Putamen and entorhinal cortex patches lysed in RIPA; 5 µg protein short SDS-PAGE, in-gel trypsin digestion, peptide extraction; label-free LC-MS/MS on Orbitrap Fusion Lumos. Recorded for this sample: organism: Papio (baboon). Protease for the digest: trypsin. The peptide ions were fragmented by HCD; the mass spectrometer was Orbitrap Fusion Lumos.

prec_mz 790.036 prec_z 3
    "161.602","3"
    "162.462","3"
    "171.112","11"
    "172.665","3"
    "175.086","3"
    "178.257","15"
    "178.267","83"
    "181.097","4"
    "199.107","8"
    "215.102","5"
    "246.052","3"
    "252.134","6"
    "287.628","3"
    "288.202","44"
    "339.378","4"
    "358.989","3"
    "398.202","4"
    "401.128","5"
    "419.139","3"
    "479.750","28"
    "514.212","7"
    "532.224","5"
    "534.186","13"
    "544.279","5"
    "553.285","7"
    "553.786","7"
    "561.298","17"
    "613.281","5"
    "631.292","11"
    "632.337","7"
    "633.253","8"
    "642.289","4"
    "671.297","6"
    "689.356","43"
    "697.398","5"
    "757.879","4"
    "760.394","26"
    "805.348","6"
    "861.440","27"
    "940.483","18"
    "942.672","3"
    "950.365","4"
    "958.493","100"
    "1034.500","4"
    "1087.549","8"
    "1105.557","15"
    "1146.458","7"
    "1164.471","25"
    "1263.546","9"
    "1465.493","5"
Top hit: VDSDTLC[Propionamide]TEEVFPTAGAGTDLR
Est. probability: 0.75
Lower-ranked matches: none
Neutral mass: 2367.086 Da
Peaks accounted for: internal PT-CO at 171.112; internal PT-H2O at 181.097; internal PT at 199.107; b2+ at 215.102; y2+ at 288.202; internal PTAGA at 398.202; internal DSDT at 419.139; y10++ at 479.750; internal C[Propionamide]TEE at 534.186; y11++ at 553.285; y11++ isotope at 553.786; y5+ at 561.298; b6-H2O+ at 613.281; b6+ at 631.292; y6+ at 632.337; y7+ at 689.356; y8+ at 760.394; y9+ at 861.440; y10-H2O+ at 940.483; y10+ at 958.493; y11-H2O+ at 1087.549; y11+ at 1105.557; b10-H2O+ at 1146.458; b10+ at 1164.471; b11+ at 1263.546